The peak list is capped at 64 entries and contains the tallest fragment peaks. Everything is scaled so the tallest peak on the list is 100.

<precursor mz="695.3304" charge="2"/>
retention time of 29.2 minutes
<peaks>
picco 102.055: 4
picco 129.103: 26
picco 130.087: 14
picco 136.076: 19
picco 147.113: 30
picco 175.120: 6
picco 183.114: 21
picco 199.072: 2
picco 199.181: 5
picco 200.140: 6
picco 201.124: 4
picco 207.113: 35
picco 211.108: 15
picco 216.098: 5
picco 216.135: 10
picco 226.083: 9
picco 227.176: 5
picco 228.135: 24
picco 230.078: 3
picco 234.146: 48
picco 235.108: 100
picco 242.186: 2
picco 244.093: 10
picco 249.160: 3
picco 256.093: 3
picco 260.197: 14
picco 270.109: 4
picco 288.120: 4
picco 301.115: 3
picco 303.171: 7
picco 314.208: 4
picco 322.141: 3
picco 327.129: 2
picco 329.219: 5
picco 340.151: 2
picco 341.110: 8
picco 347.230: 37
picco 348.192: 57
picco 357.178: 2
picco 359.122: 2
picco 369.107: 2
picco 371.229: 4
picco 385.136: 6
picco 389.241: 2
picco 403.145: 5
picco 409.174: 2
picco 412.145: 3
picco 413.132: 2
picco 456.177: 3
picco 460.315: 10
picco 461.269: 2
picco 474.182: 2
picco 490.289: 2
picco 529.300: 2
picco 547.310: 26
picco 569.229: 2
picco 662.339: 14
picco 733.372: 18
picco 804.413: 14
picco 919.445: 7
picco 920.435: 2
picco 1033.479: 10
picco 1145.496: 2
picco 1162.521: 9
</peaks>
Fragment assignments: 102.06 = E immonium | 129.10 = y1-H2O | 130.09 = y1-NH3 | 147.11 = y1 | 200.14 = a2 | 211.11 = b2-NH3 | 228.14 = b2 | 242.19 = y2-H2O | 244.09 = int ADG | 260.20 = y2 | 270.11 = int GTE-H2O | 288.12 = int GTE | 301.12 = int NDA | 340.15 = b3-NH3 | 341.11 = int END-H2O | 357.18 = b3 | 359.12 = int END | 371.23 = y3-H2O | 389.24 = y3 | 403.15 = int DGTE | 490.29 = y4 | 529.30 = y5-H2O | 547.31 = y5 | 662.34 = y6 | 733.37 = y7 | 804.41 = y8 | 919.45 = y9 | 1033.48 = y10 | 1145.50 = y11-NH3 | 1162.52 = y11
Proposed sequence: LNENDAADGTEIK (0.99)
Modifications: none
Chemical formula: C56H92N16O25
Monoisotopic mass: 1388.6420 Da
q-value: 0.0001
Protein: Peptidase M20 dimerisation domain-containing protein (HMPREF9195_00458, A0AA87TFN8)

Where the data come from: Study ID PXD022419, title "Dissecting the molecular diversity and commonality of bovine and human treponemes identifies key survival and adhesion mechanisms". Sample conditions: organism: Treponema sp. T19; material: cell pellet. Enzyme: trypsin. Mass spectrometer used: Q Exactive.